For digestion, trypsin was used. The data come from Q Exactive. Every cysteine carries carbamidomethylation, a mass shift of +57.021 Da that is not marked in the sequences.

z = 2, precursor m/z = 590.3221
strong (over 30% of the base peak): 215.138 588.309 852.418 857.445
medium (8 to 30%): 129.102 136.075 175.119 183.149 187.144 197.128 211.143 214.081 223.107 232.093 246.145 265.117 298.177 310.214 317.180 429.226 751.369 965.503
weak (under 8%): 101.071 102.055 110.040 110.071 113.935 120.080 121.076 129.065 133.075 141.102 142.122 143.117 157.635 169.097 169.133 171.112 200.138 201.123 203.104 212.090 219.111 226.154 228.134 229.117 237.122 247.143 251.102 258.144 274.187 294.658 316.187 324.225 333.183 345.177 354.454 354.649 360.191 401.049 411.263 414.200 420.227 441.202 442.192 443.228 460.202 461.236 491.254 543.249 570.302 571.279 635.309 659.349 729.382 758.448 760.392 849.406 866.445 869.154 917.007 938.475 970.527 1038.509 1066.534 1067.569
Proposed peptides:
1. LTITYPASTGR	99%
Modifications: none
Molecular formula: C52H86N14O17
Calculated mass: 1178.6295 Da
Precursor mass error: +0.1 ppm
Bond coverage: 7 of 10
Measured neutral mass: 1178.630 Da
Interpreted peaks:
mz,ion
175.119,y1 +R
333.183,y3 +TG
491.254,y5 +AS
588.309,y6 +P
294.658,y6^2
751.369,y7 +Y
852.418,y8 +T
965.503,y9 +I
215.138,b2 +LT
570.302,y6-18
571.279,y6-17
197.128,b2-18
310.214,b3-18
411.263,b4-18
187.144,a2
141.102,PA-28 internal
169.097,PA internal
237.122,TY-28 internal
265.117,TY internal
298.177,TIT-18 internal
316.187,TIT internal
414.200,PASTG internal
136.075,Imm-Y
Likely co-fragmented peptide: LPLPTAQGEVR (2+, m/z 590.84): b2 211.143, y2 274.187, b3 324.225, y6 659.349, y7 760.392, y8 857.445, y9 970.527